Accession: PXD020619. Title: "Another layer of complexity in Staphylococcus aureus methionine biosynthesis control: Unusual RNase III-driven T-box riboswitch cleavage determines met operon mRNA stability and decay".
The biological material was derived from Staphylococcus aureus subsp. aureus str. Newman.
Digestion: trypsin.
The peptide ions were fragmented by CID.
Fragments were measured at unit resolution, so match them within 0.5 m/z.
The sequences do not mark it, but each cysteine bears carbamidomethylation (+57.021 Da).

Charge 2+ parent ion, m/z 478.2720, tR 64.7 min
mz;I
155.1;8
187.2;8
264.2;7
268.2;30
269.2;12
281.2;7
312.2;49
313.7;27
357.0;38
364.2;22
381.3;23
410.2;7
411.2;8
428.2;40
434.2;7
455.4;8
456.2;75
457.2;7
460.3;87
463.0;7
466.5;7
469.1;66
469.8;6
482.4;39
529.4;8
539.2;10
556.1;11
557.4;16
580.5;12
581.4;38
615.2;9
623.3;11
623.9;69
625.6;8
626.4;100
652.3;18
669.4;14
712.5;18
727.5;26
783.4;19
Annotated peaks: 155.1 is y1 | 268.2 is y2 | 381.3 is y3 | 482.4 is y4 | 581.4 is y5 | 712.5 is y6 | 357.0 is y6++ | 364.2 is y3-NH3 | 456.2 is b4-H2O | 557.4 is b5-H2O | 783.4 is b7-H2O | 469.1 is parent-H2O++
First choice: ENMVTIIK[Label:13C(6)15N(2)]
Conf.: 0.99
Lower-ranked matches: none
Error: -0.5 ppm | Matched intensity: 40% | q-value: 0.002 | Measured neutral mass: 954.529 Da | Residues the ladder does not order: E1-N2